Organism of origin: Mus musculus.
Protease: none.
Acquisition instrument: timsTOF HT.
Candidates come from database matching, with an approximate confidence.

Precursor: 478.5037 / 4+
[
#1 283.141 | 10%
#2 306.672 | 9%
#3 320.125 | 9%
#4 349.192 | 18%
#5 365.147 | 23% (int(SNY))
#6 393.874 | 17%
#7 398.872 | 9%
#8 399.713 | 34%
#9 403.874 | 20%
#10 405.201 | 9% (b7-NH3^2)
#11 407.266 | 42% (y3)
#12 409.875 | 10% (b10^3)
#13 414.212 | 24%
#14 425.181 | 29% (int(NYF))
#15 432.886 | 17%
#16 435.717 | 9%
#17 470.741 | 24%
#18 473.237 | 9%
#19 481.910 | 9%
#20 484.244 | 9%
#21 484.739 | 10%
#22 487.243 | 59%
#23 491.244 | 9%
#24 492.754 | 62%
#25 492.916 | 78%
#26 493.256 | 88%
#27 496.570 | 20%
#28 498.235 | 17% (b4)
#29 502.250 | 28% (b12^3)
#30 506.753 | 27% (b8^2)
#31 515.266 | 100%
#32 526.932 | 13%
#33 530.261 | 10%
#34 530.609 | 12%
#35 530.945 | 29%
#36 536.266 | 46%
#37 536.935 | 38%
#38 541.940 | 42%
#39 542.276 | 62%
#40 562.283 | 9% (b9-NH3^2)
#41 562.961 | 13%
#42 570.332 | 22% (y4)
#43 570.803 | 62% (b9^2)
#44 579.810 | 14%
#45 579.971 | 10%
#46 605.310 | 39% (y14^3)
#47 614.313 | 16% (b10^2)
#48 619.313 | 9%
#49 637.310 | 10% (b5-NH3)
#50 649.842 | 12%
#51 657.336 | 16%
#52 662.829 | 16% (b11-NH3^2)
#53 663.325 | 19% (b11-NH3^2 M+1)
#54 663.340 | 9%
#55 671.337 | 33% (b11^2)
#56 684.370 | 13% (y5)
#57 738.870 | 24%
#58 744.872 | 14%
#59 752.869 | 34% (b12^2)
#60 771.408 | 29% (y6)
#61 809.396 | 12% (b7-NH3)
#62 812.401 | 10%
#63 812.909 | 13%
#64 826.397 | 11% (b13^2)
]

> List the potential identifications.
PREDRATWKSNYFLK (0.99)

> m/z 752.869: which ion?
The ion b12^2 gives the peak at m/z 752.869; it corresponds to the first 12 residues (PREDRATWKSNY), charge 2+.

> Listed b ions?
b4, b8, b9, b10, b11, b12 and b13.

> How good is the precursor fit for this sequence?
The expected m/z is 478.5022, making the error +3.0 ppm.

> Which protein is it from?
Large ribosomal subunit protein uL10 (Rplp0, P14869), residues 2 to 16.